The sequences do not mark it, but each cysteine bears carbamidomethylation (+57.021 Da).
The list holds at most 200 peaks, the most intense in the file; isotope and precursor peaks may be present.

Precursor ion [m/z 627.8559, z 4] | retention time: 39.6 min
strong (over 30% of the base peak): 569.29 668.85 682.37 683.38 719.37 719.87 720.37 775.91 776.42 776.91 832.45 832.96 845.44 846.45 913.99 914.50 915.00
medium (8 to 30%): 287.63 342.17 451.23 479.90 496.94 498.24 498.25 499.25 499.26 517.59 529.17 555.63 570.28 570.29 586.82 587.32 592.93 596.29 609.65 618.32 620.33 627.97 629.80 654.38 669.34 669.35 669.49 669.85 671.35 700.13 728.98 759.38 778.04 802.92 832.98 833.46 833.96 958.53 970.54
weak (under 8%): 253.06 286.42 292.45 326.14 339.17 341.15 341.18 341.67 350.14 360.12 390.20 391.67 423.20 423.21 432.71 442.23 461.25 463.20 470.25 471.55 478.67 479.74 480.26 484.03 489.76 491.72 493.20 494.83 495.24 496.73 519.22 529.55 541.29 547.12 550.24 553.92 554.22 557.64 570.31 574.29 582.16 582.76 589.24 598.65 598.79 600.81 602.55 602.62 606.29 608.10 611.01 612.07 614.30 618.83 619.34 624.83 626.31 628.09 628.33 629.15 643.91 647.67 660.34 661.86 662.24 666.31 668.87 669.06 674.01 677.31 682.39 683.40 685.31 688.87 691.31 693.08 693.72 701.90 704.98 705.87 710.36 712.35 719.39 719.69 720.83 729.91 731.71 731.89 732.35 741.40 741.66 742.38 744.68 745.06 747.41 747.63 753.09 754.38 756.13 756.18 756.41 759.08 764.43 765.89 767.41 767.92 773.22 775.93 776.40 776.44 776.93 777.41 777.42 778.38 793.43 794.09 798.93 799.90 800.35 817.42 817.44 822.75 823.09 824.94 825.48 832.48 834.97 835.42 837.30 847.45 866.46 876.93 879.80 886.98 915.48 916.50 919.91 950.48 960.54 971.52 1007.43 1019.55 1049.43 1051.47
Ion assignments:
y11(2+) 618.32
y12(2+) 668.85
y13(2+) 719.37
y14(2+) 775.91
y15(2+) 832.45
y15(3+) 555.63
y16(2+) 913.99
y17(2+) 970.54
y18(3+) 671.35
b4 498.25
b5 569.29
b6 682.37
b7 845.44
b8 958.53
a6 654.38
a3 or b6(2+) 342.17
b8(2+) or y13(3+) 479.90
b10(2+) or b16(3+) 586.82
b5 M+1 570.28
Candidates, best first:
- RVNQAIYLITTGAREASFRTIK, 90%
PTMs: none
Share of listed intensity explained: 29%
Protein: 40S small subunit ribosomal protein uS7 (A0A7L5NXW3)
Location: 132-153
Measured neutral mass: 2507.394 Da
Order not fixed by the main ion series: R1-Q4, G12-K22

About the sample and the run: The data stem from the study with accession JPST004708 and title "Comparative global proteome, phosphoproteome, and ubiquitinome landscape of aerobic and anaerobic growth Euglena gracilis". The sample was obtained from Euglena gracilis. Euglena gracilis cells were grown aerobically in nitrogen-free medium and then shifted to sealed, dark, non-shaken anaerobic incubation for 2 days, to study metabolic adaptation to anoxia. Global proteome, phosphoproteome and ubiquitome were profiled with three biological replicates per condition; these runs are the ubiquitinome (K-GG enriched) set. Sample details: strain: NIES-48; material: cells; treatment: aerobic; medium: nitrogen-free modified Cramer-Myers medium pH 3.5; extract: K-epsilon-GG ubiquitin remnant peptide enrichment; method: timsTOF HT, 60 min gradient, DDA. Enzymatic digestion was performed using trypsin. The fragment scans are low resolution (about ±0.5 m/z).